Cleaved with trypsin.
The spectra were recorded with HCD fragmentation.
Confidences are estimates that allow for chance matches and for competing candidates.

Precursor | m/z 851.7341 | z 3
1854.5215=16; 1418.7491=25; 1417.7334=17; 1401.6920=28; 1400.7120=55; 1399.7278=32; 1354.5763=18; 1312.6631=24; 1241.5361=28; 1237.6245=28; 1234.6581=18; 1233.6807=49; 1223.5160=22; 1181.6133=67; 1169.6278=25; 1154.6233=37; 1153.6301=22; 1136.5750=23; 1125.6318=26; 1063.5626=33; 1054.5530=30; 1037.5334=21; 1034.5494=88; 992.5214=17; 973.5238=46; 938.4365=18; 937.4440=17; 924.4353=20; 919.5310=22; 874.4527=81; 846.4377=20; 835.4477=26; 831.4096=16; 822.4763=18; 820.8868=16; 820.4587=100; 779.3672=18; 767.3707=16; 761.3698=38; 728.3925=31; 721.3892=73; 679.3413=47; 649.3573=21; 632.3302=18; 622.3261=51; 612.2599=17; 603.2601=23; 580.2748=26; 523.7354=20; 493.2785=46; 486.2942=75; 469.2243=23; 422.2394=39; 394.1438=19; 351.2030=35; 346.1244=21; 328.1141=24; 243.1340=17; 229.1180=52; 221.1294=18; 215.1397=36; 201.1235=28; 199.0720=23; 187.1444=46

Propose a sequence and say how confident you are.
VEVHDVSNGC[Carbamidomethyl]GSMFDVVVEAAGFK, probability 0.99

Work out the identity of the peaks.
a2 201.1235, b2 229.1180, y3 351.2030, internal-MFD 394.1438, y4 422.2394, b9²⁺ 469.2243, y5 493.2785, b5 580.2748, b12-H2O²⁺ 612.2599, y6 622.3261, b6 679.3413, y7 721.3892, y8 820.4587, y9 919.5310, b9 937.4440, y10 1034.5494, y11 1181.6133, b12-H2O 1223.5160, b12 1241.5361, y12 1312.6631, b13-H2O 1354.5763
Likely interfering peptide: DTELIRPQTVYTYVLENEELK, 3+, precursor 851.78. Ions: b3 346.1244, y5 632.3302, b6 728.3925, y6 761.3698, y7 874.4527, y8 973.5238, b9 1054.5530, b10 1153.6301, b12 1417.7334